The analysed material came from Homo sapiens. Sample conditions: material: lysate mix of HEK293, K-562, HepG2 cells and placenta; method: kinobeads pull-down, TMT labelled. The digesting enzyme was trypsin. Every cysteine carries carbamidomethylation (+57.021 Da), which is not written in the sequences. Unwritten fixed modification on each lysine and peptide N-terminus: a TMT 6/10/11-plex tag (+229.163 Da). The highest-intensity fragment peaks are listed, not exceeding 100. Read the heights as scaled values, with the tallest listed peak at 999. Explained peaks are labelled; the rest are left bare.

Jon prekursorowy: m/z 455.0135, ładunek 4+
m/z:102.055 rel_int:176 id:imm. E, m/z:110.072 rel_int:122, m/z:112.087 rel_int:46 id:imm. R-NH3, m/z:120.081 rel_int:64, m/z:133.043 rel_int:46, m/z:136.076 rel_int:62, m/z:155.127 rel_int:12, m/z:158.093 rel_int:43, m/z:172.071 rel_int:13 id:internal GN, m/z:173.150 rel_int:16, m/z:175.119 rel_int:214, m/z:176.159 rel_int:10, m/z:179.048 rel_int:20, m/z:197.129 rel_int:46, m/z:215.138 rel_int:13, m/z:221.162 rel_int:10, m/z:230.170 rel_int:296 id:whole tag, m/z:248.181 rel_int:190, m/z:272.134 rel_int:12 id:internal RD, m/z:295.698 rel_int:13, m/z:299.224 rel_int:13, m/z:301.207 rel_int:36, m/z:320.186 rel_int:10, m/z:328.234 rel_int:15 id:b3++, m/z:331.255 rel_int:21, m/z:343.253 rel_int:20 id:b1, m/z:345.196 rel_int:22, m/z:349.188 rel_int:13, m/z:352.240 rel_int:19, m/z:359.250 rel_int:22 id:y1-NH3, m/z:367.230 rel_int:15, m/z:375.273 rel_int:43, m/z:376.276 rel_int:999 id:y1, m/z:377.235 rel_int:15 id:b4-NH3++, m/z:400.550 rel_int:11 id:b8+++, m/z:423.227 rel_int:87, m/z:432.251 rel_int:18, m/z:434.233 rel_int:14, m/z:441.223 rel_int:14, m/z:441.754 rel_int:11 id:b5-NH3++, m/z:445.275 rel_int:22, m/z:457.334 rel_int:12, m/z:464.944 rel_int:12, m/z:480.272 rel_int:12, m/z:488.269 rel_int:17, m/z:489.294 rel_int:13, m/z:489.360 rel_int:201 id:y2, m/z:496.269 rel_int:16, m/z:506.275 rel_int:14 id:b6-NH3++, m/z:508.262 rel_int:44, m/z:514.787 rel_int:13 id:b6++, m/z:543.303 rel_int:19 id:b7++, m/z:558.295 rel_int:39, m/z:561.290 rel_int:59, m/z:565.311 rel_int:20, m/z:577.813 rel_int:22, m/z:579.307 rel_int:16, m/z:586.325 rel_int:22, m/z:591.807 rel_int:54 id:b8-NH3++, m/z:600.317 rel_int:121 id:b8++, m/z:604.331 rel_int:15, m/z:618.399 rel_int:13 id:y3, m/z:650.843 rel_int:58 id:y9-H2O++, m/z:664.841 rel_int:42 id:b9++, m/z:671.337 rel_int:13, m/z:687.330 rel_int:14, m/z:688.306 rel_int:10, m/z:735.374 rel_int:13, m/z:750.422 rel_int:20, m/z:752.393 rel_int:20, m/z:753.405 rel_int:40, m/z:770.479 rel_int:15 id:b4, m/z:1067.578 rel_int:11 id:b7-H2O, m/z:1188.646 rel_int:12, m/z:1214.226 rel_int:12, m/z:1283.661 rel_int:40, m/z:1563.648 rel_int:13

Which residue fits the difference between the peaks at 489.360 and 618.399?
Taking the difference yields 129.039, in agreement with glutamate (E), residue mass 129.043.

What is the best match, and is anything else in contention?
IRRDEEGNEIK, high

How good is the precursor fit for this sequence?
The error is +2.2 ppm relative to the theoretical m/z of 455.0125.

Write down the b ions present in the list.
b1, b3, b4, b6, b7, b8 and b9.

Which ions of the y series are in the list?
y1, y2 and y3.